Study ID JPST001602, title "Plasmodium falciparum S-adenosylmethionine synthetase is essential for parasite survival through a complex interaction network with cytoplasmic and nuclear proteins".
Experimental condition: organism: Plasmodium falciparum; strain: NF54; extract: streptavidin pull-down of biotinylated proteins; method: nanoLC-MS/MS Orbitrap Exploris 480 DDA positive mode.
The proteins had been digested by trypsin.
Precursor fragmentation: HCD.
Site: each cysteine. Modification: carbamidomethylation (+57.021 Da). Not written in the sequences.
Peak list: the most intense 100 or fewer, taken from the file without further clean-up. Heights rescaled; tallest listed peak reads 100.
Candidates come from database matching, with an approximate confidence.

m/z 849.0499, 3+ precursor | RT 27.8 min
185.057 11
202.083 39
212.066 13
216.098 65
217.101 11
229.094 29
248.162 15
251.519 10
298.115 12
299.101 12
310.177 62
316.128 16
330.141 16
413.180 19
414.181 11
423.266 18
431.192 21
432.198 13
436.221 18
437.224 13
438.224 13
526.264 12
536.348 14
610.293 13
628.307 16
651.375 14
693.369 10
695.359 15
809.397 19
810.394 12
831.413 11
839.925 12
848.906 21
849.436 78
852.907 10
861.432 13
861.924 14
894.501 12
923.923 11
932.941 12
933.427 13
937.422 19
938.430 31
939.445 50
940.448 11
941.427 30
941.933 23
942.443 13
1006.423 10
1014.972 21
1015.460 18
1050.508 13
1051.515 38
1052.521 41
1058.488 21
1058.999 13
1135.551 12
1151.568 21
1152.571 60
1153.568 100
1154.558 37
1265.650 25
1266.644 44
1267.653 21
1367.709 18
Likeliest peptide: NSNNSFCNNEENNLKDDLLYK, 99%
Mods: only the fixed ones | Molecular formula: C105H161N31O41S | Monoisotopic mass: 2544.1187 Da | Bonds covered: 11 of 20 | Neutral mass: 2544.128 Da | Order not shown by the fragments: N1-S2, N8-L14, K15-D16, Y20-K21
Peak identities:
310.177 → y2
423.266 → y3
536.348 → y4
651.375 → y5
894.501 → y7
861.432 → y14²⁺
941.427 → y15²⁺
1014.972 → y16²⁺
1058.488 → y17²⁺
202.083 → b2
316.128 → b3
852.907 → y14-NH3²⁺
932.941 → y15-NH3²⁺
185.057 → b2-NH3
298.115 → b3-H2O
299.101 → b3-NH3
941.933 → y15²⁺ 13C
942.443 → y15²⁺ 13C2
1058.999 → y17²⁺ 13C
Probable co-eluting peptide: TNNTLTIEDSGIGMTK, charge 2, m/z 847.92; its peaks: b2 216.098, y2 248.162, b3 330.141, b4 431.192, y7 693.369, y11 1151.568